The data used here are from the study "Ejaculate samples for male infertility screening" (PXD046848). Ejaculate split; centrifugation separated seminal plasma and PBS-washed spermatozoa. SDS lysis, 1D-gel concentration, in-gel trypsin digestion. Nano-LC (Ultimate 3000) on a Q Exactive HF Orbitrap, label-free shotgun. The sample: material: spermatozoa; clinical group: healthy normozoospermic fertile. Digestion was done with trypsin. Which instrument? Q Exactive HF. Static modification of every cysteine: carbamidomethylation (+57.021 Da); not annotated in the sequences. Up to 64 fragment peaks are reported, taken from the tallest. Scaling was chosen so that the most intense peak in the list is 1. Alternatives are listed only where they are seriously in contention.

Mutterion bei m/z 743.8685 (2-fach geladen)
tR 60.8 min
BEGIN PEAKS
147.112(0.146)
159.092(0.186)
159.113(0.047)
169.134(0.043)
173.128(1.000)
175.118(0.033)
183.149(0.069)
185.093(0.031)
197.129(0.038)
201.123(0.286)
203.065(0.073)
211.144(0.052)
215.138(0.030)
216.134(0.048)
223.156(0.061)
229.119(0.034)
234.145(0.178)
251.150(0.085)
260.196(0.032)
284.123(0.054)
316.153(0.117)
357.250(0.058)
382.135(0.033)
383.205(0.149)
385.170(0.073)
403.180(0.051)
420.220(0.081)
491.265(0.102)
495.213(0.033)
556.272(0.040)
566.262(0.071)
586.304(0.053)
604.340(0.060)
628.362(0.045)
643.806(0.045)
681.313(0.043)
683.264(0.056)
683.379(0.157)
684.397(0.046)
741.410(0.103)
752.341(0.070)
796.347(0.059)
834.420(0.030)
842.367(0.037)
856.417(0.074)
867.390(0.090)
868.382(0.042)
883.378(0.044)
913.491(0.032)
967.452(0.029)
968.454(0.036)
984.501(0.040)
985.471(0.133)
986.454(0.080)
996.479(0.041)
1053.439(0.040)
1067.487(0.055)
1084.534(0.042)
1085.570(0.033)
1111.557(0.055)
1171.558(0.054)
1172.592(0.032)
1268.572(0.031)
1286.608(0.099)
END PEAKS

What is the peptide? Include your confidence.
SIDSVEDHLAWSK
Confidence: 99%
Alternative assignments: n/a

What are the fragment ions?
* 173.13 = a(2)+
* 201.12 = b(2)+
* 159.09 = immonium W
* 234.15 = y(2)+
* 147.11 = y(1)+
* 985.47 = y(8)+
* 316.15 = b(3)+
* 741.41 = y(6)+
* 491.27 = y(4)+
* 1286.61 = y(11)+
* 251.15 = int. HL
* 420.22 = y(3)+
* 856.42 = y(7)+
* 385.17 = b(4)-H2O+
* 203.07 = int. DS
* 223.16 = int. HL-CO
* 604.34 = y(5)+
* 1067.49 = b(10)+
* 1171.56 = y(10)+
* 403.18 = b(4)+
* 216.13 = y(2)-H2O+
* 643.81 = y(11)++
* 883.38 = b(8)+
* 1084.53 = y(9)+
* 996.48 = b(9)+
* 968.45 = y(8)-NH3+
* 229.12 = int. ID
* 382.14 = int. EDH
* 1268.57 = y(11)-H2O+
* 967.45 = y(8)-H2O+

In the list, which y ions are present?
y1, y2, y3, y4, y5, y6, y7, y8, y9, y10 and y11.

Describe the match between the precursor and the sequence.
We calculate m/z 743.8623, so the error is +8.4 ppm.

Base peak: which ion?
m/z 173.128 is identified as a(2)+, representing the first 2 residues (SI), charge 1+, minus CO.

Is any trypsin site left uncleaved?
Zero missed sites.